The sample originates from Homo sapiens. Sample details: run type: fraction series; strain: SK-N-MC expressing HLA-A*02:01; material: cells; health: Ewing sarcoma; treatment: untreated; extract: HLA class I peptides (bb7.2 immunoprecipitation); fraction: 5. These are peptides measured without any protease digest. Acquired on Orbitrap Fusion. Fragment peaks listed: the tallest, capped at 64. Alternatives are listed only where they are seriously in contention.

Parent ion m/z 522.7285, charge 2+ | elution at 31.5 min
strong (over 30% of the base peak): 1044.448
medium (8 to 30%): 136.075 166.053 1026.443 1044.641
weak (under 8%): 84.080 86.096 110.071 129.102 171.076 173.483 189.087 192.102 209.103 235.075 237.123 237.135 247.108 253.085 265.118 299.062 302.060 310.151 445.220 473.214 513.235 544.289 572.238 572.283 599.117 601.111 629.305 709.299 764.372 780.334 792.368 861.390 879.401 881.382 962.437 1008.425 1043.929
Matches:
1. YTAHVGYSM[Oxidation] - near certain
Modified residues: oxidation on M9
Elemental formula: C46H65N11O15S
Matched intensity: 77%
Bonds covered: 8 of 8
Protein match: Homeobox protein MSX-1 (MSX1, P28360)
Observed mass: 1043.442 Da
Identified fragments: {"H immonium": 110.07, "Y immonium": 136.08, "y1": 166.05, "y2-CH4SO": 189.09, "y2-H2O": 235.08, "a2": 237.12, "b2-H2O": 247.11, "y2": 253.09, "b2": 265.12, "internal TAH": 310.15, "a4": 445.22, "b4": 473.21, "a5": 544.29, "y5": 572.24, "b5": 572.28, "b6": 629.31, "y6": 709.30, "a7": 764.37, "y7": 780.33, "b7": 792.37, "b8-H2O": 861.39, "b8": 879.40, "y8": 881.38, "precursor": 1044.45}